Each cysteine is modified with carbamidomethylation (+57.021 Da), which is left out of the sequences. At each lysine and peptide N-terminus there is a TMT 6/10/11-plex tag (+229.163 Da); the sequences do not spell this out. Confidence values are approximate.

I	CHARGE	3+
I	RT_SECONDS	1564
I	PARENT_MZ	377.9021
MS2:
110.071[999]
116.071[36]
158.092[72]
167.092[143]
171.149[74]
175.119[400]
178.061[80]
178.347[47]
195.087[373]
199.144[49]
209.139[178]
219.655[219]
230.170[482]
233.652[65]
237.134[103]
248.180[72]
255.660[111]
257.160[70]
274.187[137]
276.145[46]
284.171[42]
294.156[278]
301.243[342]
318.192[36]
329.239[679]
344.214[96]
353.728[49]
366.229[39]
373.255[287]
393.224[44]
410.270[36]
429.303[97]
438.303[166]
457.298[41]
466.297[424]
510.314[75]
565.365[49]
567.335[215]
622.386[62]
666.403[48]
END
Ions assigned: 175.119 = y1, 274.187 = y2, 373.255 = y3, 510.314 = y4, 255.660 = y4++, 567.335 = y5, 284.171 = y5++, 666.403 = y6, 329.239 = b1, 466.297 = b2, 233.652 = b2++, 565.365 = b3, 622.386 = b4, 158.092 = y1-NH3, 257.160 = y2-NH3, 301.243 = a1, 438.303 = a2, 167.092 = internal GH-CO, 171.149 = internal VV-CO, 195.087 = internal GH, 199.144 = internal VV, 209.139 = internal HV-CO, 237.134 = internal HV, 294.156 = internal HVG, 393.224 = internal VGHV, 110.071 = Imm-H, 230.170 = tag ion
Possible peptides:
  VHVGHVVR	very strong
PTMs: only the fixed ones; Molecular formula: C48[13C]4H87N16[15N]O11; Theoretical neutral mass: 1130.6876 Da; Bonds covered: 7 of 7; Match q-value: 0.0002; From protein: Kanadaptin (SLC4A1AP, Q9BWU0); Residues: 203-210; Taxon: Homo sapiens; Residues the ladder does not order: none

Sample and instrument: The study covers Homo sapiens and Mus musculus. The sample: material: patient-derived xenograft tumor; clinical group: ER-positive breast cancer; fraction: 04. Enzymatic digestion was performed using trypsin. Precursors were fragmented using HCD; instrument: LTQ Orbitrap.